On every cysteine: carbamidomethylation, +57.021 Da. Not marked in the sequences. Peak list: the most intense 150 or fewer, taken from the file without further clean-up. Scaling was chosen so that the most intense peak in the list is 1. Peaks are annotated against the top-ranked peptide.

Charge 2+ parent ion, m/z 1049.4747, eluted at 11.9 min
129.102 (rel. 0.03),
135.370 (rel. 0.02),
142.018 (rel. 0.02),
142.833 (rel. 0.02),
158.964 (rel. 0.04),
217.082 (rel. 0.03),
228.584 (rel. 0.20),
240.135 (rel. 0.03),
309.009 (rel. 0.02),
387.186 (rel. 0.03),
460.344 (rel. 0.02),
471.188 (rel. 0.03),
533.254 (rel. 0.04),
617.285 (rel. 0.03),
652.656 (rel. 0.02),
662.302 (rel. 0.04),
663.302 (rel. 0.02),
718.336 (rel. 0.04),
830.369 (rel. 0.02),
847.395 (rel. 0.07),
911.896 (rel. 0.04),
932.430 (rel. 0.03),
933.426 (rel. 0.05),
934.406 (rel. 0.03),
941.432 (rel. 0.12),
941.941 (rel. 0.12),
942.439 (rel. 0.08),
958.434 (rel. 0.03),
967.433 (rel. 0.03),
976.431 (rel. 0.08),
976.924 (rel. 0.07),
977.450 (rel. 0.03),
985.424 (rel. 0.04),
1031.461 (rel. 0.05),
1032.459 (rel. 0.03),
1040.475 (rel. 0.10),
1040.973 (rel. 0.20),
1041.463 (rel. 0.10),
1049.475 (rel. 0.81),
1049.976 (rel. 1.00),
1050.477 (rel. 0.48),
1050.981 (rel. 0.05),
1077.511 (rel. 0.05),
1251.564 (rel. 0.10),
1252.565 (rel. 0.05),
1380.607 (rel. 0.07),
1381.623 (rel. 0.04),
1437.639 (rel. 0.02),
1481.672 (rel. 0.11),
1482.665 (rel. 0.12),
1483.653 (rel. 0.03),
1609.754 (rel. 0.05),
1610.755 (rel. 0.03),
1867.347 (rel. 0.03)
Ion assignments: y4 = 533.254; y5 = 662.302; y9 = 1077.511; y11 = 1251.564; y12 = 1380.607; y13 = 1481.672; y14 = 1609.754; y17^2 = 941.432; b2 = 217.082; b6 = 617.285; b7 = 718.336; b8 = 847.395; b9 = 934.406; b17^2 = 911.896; b18^2 = 976.431; y1-H2O = 129.102; y3-H2O = 387.186; y8-H2O = 958.434; y17-H2O^2 = 932.430; b5-H2O = 471.188; b8-NH3 = 830.369; b18-H2O^2 = 967.433; parent-H2O^2 = 1040.475; parent-NH3^2 = 1040.973; parent^2 = 1049.475; y5 isotope = 663.302; y17^2 isotope = 941.941; y17^2 2nd isotope = 942.439; parent^2 isotope = 1049.976; parent^2 2nd isotope = 1050.477; parent^2 3rd isotope = 1050.981; y11 isotope = 1252.565; y12 isotope = 1381.623; y13 isotope = 1482.665; y14 isotope = 1610.755
What it could be:
1. TDGSQKTESSTEGKEQEEK | 0.99
Modifications: none | Chemical formula: C82H136N24O40 | Theoretical neutral mass: 2096.9346 Da | Mass error: +0.1 ppm | Intensity explained: 83% | Bond coverage: 11 of 18 | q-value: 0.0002 | Source protein: Matrin-3 (MATR3, P43243) | Location: 612-630 | Protein's organism: Homo sapiens | Order taken from the database: T1-D2, G3-Q5, T11-K14, Q16-E17

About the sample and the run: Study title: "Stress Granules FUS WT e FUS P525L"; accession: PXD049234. Sample source (organism): Homo sapiens. The sample: material: stress granule immunoprecipitate; genotype: FUS wild type; treatment: anti-GFP pull-down (GFP-G3BP1); stress: sodium arsenite 0.5 mM. The digest was prepared with trypsin. Instrument: Orbitrap Exploris 480, HCD.